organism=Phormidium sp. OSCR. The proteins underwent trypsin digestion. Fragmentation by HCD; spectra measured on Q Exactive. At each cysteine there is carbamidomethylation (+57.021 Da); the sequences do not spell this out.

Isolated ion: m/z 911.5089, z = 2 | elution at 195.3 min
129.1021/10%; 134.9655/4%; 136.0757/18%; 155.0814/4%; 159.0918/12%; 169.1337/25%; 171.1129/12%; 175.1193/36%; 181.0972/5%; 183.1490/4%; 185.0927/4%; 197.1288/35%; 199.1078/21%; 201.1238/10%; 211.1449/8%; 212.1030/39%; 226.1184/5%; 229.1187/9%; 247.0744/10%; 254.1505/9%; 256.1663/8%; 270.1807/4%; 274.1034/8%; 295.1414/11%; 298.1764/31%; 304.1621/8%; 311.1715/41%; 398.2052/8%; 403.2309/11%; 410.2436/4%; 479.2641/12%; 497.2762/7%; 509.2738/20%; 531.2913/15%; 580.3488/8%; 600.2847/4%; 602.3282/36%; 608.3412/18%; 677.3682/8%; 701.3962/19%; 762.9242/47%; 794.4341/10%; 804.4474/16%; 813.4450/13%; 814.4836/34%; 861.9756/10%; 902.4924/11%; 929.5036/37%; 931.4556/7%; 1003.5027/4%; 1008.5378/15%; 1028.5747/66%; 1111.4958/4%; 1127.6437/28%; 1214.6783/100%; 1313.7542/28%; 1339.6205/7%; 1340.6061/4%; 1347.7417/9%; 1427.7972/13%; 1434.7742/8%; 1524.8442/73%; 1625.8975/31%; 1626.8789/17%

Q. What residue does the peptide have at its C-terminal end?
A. R, that is, arginine.

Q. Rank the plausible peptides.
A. {"VPTPNVSVVDLVAQVER": 0.99}

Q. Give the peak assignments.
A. 169.1337: a2, 171.1129: internal-VA, 175.1193: y1, 181.0972: internal-PT-H2O, 197.1288: b2, 199.1078: internal-PT, 201.1238: internal-DL-CO, 212.1030: internal-PN, 229.1187: internal-DL, 270.1807: a3, 298.1764: b3, 304.1621: y2, 311.1715: internal-PNV, 398.2052: internal-PNVS, 403.2309: y3, 497.2762: internal-PNVSV, 509.2738: b5, 531.2913: y4, 580.3488: a6, 602.3282: y5, 608.3412: b6, 677.3682: b7-H2O, 701.3962: y6, 762.9242: y14(2+), 804.4474: y15-H2O(2+), 813.4450: y15(2+), 814.4836: y7, 861.9756: y16(2+), 929.5036: y8, 1008.5378: b10, 1028.5747: y9, 1127.6437: y10, 1214.6783: y11, 1313.7542: y12, 1427.7972: y13, 1524.8442: y14, 1625.8975: y15

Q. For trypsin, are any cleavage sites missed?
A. There are none.